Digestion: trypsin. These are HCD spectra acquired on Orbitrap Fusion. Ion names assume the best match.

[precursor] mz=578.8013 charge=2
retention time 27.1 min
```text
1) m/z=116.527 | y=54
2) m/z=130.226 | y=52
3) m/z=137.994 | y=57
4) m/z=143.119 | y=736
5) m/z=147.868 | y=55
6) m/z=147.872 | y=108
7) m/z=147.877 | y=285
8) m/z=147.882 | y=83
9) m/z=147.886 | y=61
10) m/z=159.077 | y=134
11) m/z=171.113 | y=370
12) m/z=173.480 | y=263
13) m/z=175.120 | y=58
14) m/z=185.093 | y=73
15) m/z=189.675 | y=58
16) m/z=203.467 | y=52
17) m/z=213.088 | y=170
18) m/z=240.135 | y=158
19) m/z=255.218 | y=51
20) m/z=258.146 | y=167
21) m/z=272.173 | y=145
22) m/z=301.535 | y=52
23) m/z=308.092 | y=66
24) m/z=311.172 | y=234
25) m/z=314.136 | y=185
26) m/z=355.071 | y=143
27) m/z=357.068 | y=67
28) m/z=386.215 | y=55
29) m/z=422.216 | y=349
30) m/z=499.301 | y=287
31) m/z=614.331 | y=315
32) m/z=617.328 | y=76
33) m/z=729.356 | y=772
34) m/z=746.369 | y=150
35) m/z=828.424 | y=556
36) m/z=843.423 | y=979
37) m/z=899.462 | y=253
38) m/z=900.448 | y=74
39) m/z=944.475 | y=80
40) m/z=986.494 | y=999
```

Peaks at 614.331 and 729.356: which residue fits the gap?
The distance between the peaks is 115.025, which fits the residue mass of aspartate (D), 115.027.

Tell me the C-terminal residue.
Arginine, symbol R.

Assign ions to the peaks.
175.120 = y1 +R | 272.173 = y2 +P | 386.215 = y3 +N | 499.301 = y4 +I | 614.331 = y5 +D | 729.356 = y6 +D | 828.424 = y7 +V | 899.462 = y8 +A | 986.494 = y9 +S | 171.113 = b2 +AV | 258.146 = b3 +S | 240.135 = b3-H2O | 311.172 = b4-H2O | 143.119 = a2 | 159.077 = SA internal

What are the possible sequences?
AVSAVDDINPR
How sure: high
Not ruled out: none in contention
Looks chimeric with: DPTPEEIAER [z=2] - 213.088 = b2 | 314.136 = b3 | 617.328 = y5 | 746.369 = y6 | 843.423 = y7 | 944.475 = y8